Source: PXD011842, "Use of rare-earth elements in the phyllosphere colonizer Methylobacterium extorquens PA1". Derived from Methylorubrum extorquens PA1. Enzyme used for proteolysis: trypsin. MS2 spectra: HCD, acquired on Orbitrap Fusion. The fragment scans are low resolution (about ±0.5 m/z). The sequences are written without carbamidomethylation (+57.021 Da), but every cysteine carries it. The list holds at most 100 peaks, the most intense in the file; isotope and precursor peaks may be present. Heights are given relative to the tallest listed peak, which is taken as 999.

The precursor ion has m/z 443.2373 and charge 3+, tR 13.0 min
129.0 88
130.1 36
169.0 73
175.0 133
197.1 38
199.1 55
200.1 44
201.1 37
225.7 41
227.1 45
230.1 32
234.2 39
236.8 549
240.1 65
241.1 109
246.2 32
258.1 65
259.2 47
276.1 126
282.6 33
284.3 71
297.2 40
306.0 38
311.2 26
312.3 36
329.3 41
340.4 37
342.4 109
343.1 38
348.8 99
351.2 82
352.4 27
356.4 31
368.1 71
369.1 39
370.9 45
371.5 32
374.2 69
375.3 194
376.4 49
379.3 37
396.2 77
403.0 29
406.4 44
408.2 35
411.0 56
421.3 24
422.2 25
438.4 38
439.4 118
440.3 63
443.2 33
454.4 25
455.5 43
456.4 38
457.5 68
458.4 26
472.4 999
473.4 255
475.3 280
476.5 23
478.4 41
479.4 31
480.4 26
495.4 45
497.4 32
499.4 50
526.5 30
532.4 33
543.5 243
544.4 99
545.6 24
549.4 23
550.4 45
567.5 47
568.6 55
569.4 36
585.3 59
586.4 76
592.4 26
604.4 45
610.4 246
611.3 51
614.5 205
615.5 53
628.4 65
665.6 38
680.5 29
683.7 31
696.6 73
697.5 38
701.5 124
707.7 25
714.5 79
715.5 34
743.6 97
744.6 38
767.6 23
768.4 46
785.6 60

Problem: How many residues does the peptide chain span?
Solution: A total of 13 residues.

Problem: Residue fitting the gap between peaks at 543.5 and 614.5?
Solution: Between the peaks lies a gap of 71.0, matching alanine (A), for which the residue mass is 71.0.

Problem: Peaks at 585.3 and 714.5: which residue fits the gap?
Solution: The spacing of 129.2 matches glutamate (E), whose residue mass is 129.0.

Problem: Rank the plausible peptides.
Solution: EKGAAQEAAPVTR - secure

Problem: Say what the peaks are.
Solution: 236.8 -> y4^2 | 241.1 -> b2-NH3 | 348.8 -> b7-H2O^2 | 375.3 -> y3 | 376.4 -> y3 13C | 439.4 -> b5-H2O | 472.4 -> y4 | 473.4 -> y4 13C | 543.5 -> y5 | 544.4 -> y5 13C | 585.3 -> b6 | 614.5 -> y6 | 615.5 -> y6 13C | 714.5 -> b7 | 715.5 -> b7 13C | 743.6 -> y7 | 744.6 -> y7 13C

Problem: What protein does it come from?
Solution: SPOR domain-containing protein (TK0001_2310, A0A2N9ANN9), residues 66 to 78 (shared; other genes: 1).

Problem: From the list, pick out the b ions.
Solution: b6 and b7.